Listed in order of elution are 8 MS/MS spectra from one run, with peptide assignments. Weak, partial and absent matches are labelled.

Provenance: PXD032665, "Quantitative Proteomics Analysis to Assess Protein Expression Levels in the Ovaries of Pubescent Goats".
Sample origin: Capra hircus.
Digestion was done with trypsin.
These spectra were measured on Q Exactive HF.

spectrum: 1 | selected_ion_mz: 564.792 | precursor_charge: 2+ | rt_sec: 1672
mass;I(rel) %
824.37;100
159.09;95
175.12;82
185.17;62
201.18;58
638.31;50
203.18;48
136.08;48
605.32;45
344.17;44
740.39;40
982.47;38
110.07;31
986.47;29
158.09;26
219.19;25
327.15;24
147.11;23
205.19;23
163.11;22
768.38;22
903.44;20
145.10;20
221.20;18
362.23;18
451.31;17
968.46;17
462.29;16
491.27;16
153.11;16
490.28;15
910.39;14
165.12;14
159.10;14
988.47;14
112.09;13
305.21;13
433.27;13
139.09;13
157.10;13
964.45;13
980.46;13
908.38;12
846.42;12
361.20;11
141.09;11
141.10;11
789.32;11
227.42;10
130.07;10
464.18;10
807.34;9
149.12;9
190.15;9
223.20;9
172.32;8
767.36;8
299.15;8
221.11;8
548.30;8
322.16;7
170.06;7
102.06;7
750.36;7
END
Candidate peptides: {"[iTRAQ8plex]-GEGGYWR": 0.85}
Taxon: Capra hircus
Explained peaks: 102.06 -> Imm-E | 112.09 -> Imm-R-NH3 | 136.08 -> Imm-Y | 158.09 -> y1-NH3 | 159.09 -> Imm-W | 175.12 -> y1 | 344.17 -> y2-NH3 | 361.20 -> y2 | 362.23 -> b1 | 491.27 -> b2 | 548.30 -> b3 | 605.32 -> b4 | 638.31 -> y5 | 740.39 -> a5 | 750.36 -> b5-H2O | 767.36 -> y6 | 768.38 -> b5

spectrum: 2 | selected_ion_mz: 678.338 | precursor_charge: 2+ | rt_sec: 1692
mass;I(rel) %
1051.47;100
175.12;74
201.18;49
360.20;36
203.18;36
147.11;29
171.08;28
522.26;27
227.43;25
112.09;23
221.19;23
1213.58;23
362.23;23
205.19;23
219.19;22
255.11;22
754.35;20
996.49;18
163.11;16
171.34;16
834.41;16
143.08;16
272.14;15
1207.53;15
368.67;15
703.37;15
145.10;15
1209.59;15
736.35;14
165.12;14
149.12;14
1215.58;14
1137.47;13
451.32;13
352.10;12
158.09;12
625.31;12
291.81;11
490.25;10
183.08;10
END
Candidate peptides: {"[iTRAQ8plex]-GC[Carbamidomethyl]MTLEANR": 0.85}
Taxon: Capra hircus
Explained peaks: 112.09 -> Imm-R-NH3 | 158.09 -> y1-NH3 | 175.12 -> y1 | 272.14 -> y2-NH3 | 360.20 -> y3 | 362.23 -> b1 | 522.26 -> b2 | 625.31 -> a3 | 703.37 -> y6 | 736.35 -> b4-H2O | 754.35 -> b4 | 834.41 -> y7 | 996.49 -> b6

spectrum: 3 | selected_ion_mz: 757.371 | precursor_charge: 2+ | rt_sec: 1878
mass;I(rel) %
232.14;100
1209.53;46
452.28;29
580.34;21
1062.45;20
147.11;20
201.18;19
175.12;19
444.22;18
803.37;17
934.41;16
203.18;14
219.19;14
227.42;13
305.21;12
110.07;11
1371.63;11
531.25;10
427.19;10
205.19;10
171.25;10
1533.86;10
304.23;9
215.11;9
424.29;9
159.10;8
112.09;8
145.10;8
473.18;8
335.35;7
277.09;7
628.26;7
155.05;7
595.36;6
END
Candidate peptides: {"[iTRAQ8plex]-FQMGTNSPDGR": 0.98}
Taxon: Capra hircus
Explained peaks: 112.09 -> Imm-R-NH3 | 175.12 -> y1 | 215.11 -> y2-NH3 | 232.14 -> y2 | 424.29 -> a1 | 427.19 -> y4-NH3 | 444.22 -> y4 | 452.28 -> b1 | 531.25 -> y5 | 580.34 -> b2 | 628.26 -> y6-NH3 | 803.37 -> y8 | 934.41 -> y9 | 1062.45 -> y10

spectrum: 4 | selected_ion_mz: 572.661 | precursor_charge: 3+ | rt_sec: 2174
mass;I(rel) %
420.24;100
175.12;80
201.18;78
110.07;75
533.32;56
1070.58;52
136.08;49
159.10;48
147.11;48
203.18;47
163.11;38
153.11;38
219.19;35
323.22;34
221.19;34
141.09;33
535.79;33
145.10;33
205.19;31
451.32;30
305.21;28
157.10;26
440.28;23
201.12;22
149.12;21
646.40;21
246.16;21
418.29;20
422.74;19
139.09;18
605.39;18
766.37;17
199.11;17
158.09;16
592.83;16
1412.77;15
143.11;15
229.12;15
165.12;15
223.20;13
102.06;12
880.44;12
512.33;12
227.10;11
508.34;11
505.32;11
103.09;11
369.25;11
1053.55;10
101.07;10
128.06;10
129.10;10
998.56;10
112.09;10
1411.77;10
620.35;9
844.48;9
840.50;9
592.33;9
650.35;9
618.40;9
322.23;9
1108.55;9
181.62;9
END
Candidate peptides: {"[iTRAQ8plex]-VELHTGEIRTTR": 0.30}
Explained peaks: 102.06 -> Imm-E | 110.07 -> Imm-H | 112.09 -> Imm-R-NH3 | 158.09 -> y1-NH3 | 175.12 -> y1 | 505.32 -> a2 | 533.32 -> b2 | 535.79 -> b7^2+ | 592.33 -> b8^2+ | 618.40 -> a3 | 646.40 -> b3 | 1053.55 -> y9-NH3 | 1070.58 -> b7

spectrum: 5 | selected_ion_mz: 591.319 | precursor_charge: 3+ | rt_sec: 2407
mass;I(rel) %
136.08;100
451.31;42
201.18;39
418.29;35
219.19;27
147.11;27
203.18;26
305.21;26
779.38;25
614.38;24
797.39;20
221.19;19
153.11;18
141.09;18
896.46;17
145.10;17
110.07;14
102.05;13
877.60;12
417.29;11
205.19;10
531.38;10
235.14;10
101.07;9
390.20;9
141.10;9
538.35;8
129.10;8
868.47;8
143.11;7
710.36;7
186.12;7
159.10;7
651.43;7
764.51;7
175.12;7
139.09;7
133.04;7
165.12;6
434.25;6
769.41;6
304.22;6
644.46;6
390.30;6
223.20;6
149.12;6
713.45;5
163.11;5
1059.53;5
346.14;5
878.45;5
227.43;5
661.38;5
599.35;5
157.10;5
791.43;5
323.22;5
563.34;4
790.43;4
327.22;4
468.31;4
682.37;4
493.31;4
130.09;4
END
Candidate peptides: no confident match

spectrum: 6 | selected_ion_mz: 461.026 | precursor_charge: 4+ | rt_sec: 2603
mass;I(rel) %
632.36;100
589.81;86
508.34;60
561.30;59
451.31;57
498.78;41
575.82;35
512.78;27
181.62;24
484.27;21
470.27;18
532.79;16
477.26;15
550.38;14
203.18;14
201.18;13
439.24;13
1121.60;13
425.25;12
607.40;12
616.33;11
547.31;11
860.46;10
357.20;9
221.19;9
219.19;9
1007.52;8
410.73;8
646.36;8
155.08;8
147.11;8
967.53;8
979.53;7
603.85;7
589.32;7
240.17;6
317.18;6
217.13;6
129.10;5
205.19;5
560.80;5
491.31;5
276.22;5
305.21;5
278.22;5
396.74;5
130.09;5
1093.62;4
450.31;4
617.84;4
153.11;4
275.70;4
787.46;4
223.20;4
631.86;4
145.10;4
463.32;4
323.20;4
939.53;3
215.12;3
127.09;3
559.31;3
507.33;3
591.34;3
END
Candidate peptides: unassigned

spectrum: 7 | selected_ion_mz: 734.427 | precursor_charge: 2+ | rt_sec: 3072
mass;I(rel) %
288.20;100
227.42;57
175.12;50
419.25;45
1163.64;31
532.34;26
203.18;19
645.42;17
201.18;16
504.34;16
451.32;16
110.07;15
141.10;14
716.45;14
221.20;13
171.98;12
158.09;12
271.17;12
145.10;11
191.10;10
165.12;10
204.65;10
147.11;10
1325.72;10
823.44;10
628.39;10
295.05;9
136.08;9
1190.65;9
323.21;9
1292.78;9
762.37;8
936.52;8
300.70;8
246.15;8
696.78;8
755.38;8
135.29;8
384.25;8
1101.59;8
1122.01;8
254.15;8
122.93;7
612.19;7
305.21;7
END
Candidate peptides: {"[iTRAQ8plex]-NLIAFTTDLR": 0.80}
Explained peaks: 158.09 -> y1-NH3 | 175.12 -> y1 | 271.17 -> y2-NH3 | 288.20 -> y2 | 419.25 -> b1 | 504.34 -> a2 | 532.34 -> b2 | 628.39 -> b3-NH3 | 645.42 -> b3 | 716.45 -> b4 | 823.44 -> y7 | 936.52 -> y8 | 1163.64 -> b8-NH3

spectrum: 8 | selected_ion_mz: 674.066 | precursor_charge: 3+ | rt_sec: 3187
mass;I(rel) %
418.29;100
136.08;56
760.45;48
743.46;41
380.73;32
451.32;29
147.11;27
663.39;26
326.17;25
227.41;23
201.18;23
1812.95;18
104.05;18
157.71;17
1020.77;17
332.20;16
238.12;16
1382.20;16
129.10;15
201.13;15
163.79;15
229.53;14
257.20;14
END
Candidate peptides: {"[iTRAQ8plex]-LPIDLQYLPPDK[iTRAQ8plex]": 0.85}
Explained peaks: 136.08 -> Imm-Y | 326.17 -> int(PID) | 332.20 -> y3^2+ | 380.73 -> y4^2+ | 418.29 -> b1 | 451.32 -> y1 | 663.39 -> y3 | 743.46 -> b4 | 760.45 -> y4